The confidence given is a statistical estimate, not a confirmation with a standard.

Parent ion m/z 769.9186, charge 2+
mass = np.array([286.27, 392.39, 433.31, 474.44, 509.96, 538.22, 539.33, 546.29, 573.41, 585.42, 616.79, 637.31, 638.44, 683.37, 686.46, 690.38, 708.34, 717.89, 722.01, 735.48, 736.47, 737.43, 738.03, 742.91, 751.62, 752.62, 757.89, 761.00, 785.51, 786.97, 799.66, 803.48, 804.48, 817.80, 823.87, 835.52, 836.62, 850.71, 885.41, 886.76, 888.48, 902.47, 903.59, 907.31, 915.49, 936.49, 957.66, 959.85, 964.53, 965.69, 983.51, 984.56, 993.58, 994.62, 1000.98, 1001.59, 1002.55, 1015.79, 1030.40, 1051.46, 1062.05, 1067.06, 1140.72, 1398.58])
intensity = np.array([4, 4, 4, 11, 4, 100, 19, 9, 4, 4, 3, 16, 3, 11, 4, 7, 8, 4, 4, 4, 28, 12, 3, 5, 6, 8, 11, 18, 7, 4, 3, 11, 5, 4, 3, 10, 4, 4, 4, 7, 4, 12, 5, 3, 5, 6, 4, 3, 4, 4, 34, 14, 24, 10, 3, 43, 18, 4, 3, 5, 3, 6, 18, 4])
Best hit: IGDLFGTVVVPFM[Oxidation]K, confident, 99%
PTMs: oxidation on M13
Molecular formula: C73H115N15O19S
Theoretical neutral mass: 1537.8214 Da
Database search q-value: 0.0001
Neutral mass: 1537.823 Da
Fragment annotation: 286.27: b3 | 538.22: y4 | 539.33: y4 isotope | 546.29: b5 | 585.42: b6-H2O | 637.31: y5 | 638.44: y5 isotope | 686.46: b7-H2O | 736.47: y6 | 737.43: y6 isotope | 761.00: p-H2O²⁺ | 785.51: b8-H2O | 803.48: b8 | 804.48: b8 isotope | 835.52: y7 | 836.62: y7 isotope | 902.47: b9 | 903.59: b9 isotope | 936.49: y8 | 983.51: b10-H2O | 984.56: b10-H2O isotope | 993.58: y9 | 994.62: y9 isotope | 1001.59: b10 | 1002.55: b10 isotope | 1140.72: y10

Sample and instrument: Species in the dataset: Bathymodiolus thermophilus and Bathymodiolus azoricus. The sample: material: gill tissue. Digestion protease: trypsin. Fragments were measured at unit resolution, so match them within 0.5 m/z.